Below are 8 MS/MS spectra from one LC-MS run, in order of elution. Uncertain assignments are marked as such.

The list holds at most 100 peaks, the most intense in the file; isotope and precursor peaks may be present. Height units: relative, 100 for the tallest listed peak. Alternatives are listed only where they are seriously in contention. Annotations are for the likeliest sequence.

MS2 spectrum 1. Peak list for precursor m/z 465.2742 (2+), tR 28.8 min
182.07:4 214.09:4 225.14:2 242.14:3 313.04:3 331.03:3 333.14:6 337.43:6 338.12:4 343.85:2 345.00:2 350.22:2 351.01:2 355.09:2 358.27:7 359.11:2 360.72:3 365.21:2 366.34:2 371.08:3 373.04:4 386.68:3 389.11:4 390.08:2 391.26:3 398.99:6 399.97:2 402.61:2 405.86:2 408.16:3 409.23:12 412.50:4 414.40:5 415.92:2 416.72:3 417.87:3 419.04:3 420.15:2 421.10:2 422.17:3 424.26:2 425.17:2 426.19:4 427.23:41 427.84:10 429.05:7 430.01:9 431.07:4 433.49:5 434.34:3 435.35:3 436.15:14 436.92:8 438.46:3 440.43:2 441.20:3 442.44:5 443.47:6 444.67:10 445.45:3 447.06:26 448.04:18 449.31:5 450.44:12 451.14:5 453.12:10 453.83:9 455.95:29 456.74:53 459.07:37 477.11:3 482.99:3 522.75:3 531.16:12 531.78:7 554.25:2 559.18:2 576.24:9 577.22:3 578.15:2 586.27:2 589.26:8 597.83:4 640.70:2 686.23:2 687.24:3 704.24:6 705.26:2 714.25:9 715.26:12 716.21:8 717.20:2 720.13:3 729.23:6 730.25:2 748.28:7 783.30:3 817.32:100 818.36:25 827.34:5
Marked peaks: none
Top candidate: none found

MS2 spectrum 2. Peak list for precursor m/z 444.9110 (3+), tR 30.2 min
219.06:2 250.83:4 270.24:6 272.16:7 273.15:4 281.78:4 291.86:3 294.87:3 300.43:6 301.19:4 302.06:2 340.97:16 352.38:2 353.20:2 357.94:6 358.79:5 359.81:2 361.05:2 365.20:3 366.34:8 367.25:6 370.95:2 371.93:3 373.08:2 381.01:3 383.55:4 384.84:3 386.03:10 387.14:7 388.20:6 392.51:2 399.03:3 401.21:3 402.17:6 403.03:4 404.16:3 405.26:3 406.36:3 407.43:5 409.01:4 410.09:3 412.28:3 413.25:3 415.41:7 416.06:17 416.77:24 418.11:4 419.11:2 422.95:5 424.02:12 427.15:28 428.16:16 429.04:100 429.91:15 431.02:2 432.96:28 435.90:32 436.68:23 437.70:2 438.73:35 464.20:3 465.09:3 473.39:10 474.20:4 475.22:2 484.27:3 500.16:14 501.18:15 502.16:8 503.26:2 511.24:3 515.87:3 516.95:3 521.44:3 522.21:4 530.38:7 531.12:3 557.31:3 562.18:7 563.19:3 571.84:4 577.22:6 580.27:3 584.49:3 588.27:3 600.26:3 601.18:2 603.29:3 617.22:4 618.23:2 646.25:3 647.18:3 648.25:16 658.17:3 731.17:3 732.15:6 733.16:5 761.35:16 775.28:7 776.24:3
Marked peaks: none
Top candidate: not identified

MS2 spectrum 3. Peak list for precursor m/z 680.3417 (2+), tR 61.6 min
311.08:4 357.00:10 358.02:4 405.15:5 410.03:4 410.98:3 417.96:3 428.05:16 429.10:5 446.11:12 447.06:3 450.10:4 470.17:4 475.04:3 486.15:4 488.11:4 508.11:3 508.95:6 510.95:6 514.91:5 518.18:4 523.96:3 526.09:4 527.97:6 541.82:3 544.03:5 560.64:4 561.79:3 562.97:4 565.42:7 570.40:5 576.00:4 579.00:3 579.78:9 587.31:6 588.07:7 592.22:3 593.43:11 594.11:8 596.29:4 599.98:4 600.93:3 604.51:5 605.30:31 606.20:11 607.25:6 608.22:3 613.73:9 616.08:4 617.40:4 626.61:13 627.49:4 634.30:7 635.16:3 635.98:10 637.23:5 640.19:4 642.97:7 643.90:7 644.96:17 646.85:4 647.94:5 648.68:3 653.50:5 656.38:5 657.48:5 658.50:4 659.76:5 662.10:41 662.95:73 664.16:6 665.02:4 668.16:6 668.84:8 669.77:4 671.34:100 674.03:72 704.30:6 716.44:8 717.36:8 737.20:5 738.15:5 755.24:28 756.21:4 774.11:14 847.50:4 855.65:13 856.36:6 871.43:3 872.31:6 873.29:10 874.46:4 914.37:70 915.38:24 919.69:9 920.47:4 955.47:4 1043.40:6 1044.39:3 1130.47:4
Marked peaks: y3 +ETR 405.15, y4 +L 518.18, y5 +S 605.30, y6 +V 704.30, y8 +PL 914.37, y10 +SE 1130.47, b4 446.11, b7 +PLV 755.24, b9 +SL 955.47, y11-H2O^2 613.73, b4-H2O 428.05, b5-NH3 526.09, b7-H2O 737.20, prec-H2O^2 671.34, b4 isotope 447.06, y5 isotope 606.20, b7 isotope 756.21, y8 isotope 915.38
Top candidate: DNSEPLVSLETR
Estimated confidence: fairly high
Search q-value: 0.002 | Taxon: Escherichia coli

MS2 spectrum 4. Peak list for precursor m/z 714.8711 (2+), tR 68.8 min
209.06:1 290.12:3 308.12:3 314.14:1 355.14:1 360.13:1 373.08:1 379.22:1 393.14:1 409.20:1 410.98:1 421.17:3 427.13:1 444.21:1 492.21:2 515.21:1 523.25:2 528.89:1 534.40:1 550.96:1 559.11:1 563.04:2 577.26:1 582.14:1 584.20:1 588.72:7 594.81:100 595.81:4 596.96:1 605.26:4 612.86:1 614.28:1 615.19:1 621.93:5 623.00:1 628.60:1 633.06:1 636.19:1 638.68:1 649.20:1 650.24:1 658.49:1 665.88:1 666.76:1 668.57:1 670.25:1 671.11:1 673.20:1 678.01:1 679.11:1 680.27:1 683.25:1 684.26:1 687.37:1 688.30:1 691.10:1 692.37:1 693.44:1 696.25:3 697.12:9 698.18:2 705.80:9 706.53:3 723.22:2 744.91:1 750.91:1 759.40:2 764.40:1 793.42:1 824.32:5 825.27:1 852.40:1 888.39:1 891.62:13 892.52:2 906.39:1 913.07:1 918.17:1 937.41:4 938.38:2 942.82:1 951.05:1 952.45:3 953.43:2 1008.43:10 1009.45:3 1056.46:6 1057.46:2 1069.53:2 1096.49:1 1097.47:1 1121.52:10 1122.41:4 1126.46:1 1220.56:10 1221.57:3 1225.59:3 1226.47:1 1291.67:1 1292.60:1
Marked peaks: y11^2 621.93, y11-NH3 1225.59, b9-NH3 952.45, prec-H2O^2 705.80, b9-NH3 isotope 953.43, y11-NH3 isotope 1226.47
Top candidate: ADWPTVTVVSEPK
Estimated confidence: low

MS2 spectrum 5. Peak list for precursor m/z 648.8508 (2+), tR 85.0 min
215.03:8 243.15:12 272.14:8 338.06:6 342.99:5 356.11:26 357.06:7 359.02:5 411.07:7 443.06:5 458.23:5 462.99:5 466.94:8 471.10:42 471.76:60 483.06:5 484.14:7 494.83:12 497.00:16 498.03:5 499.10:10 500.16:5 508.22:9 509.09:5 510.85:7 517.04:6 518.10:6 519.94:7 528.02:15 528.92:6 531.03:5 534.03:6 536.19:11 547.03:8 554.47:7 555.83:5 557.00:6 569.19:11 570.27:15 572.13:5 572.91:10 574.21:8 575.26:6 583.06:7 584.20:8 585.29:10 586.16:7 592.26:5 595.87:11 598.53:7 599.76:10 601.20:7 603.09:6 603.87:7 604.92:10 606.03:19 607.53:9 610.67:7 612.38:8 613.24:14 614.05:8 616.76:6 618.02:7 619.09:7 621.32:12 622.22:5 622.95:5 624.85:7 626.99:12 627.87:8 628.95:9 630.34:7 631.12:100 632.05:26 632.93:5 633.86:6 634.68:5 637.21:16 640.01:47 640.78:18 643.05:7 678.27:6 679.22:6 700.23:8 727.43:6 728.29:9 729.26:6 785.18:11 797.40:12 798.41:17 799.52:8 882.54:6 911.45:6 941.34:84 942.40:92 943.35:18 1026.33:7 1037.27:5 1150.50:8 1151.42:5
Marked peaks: y2 +PR 272.14, y3 +W 458.23, y5 +EL 700.23, y8 +PGS 941.34, y8^2 471.10, y9^2 +I 528.02, b2 +EL 243.15, b3 +I 356.11, y10-NH3 1150.50, b3-H2O 338.06, a2 215.03, prec-H2O^2 640.01, b3 isotope 357.06, y10-NH3 isotope 1151.42
Top candidate: ELIPGSELWPR
Estimated confidence: low

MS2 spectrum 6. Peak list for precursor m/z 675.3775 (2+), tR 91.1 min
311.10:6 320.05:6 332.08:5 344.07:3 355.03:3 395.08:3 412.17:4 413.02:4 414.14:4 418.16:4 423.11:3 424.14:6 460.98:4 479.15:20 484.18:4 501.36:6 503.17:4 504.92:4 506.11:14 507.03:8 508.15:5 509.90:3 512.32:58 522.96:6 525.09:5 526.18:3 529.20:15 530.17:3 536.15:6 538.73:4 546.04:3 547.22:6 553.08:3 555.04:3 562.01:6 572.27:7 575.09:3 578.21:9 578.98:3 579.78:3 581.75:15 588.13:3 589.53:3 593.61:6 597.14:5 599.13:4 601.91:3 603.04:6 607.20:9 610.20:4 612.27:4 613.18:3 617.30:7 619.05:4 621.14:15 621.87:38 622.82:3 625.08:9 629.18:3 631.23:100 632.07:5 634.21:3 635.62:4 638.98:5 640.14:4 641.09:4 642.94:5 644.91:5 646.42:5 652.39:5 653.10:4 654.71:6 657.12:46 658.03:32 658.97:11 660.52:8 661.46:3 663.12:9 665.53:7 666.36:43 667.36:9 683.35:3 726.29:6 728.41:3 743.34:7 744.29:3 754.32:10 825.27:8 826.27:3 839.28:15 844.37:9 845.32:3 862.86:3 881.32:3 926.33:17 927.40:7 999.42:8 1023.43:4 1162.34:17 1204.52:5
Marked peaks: none
Top candidate: unknown

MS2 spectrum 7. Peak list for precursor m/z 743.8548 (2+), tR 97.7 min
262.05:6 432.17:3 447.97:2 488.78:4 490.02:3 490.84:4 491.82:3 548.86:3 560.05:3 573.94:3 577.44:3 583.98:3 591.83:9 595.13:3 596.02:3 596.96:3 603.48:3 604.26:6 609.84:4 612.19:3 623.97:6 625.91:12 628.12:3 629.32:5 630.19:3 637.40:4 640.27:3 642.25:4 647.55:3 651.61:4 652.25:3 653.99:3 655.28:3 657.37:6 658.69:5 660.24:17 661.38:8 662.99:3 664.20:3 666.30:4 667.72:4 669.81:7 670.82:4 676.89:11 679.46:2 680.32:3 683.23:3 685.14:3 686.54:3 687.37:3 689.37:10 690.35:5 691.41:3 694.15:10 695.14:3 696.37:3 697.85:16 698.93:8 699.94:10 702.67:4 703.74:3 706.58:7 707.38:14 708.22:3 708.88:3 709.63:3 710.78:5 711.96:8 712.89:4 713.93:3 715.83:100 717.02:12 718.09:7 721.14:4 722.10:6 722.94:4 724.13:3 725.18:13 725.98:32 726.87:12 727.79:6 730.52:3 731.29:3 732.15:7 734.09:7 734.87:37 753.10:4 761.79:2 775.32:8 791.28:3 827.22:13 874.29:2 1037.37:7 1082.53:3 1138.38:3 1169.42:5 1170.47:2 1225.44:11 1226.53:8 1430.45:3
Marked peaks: none
Top candidate: not identified

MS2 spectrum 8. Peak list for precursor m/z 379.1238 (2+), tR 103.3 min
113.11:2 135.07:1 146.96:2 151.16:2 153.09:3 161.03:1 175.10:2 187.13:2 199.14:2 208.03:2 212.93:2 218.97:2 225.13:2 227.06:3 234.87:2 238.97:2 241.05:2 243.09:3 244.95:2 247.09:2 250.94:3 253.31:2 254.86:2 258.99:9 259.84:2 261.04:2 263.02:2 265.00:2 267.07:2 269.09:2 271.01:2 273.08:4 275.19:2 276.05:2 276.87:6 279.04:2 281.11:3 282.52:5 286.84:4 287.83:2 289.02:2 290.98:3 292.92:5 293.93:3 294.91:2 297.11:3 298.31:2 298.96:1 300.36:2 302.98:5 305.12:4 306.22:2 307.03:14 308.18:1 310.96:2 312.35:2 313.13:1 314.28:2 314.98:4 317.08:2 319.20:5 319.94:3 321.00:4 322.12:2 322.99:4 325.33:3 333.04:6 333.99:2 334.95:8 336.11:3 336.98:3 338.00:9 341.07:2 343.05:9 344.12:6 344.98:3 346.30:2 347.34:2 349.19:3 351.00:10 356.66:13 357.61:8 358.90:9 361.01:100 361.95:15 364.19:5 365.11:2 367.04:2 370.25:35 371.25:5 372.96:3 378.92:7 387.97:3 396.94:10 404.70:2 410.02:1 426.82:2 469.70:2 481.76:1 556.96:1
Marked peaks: none
Top candidate: unidentified

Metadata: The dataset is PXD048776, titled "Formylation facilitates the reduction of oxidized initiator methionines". The biological source of the sample is Escherichia coli. Recorded for this sample: method: C18 nanoLC, Orbitrap Fusion Lumos, positive mode, DDA CID. The digestion used trypsin. Fragmentation type: CID. The fragment scans are low resolution (about ±0.5 m/z).